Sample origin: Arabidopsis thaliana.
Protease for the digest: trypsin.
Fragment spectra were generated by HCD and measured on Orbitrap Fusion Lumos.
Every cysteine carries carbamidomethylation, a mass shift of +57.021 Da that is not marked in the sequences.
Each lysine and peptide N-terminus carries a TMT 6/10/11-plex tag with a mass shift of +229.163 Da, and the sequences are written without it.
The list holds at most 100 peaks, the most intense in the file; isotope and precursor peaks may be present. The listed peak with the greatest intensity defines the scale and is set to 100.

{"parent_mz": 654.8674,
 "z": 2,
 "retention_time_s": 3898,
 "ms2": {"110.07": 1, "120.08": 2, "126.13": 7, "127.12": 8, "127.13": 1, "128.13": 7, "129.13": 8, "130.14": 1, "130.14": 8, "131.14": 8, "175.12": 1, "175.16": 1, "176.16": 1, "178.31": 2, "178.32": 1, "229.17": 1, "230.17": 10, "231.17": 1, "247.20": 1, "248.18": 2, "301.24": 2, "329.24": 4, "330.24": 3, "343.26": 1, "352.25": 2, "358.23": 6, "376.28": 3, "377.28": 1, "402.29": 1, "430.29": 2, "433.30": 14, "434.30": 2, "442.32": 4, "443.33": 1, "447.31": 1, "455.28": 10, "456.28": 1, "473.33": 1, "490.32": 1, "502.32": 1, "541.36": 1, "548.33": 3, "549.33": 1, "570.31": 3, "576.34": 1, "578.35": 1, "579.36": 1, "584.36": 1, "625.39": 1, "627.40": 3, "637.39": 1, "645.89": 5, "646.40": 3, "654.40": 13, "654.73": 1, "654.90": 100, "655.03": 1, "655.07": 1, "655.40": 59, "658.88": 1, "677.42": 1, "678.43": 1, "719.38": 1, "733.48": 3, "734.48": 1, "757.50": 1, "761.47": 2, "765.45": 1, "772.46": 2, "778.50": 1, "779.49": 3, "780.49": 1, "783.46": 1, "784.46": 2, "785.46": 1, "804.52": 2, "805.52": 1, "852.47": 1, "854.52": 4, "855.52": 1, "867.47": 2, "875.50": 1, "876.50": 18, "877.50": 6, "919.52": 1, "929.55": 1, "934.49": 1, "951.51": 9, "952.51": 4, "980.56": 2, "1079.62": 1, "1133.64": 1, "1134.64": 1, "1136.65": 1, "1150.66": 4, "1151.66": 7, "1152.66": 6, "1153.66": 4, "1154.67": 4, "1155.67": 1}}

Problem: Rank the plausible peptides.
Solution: QPGLFFQSR, 99%

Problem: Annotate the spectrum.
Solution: 175.12 y1+ | 951.51 y8+ | 358.23 b1+ | 455.28 b2+ | 625.39 b4+ | 772.46 b5+ | 919.52 b6+ | 934.49 y8-NH3+ | 330.24 a1+ | 120.08 imm. F | 230.17 cleaved tag | 126.13 reporter | 127.12 reporter | 127.13 reporter | 128.13 reporter | 129.13 reporter | 130.14 reporter | 130.14 reporter | 131.14 reporter | 231.17 cleaved tag isotope | 456.28 b2+ isotope | 952.51 y8+ isotope
Likely co-fragmented peptide: VPAGTQPSTTLVMAK (3+, m/z 653.72): 376.28 y1+ | 447.31 y2+ | 578.35 y3+ | 655.40 b5+ | 677.42 y4+ | 783.46 b6+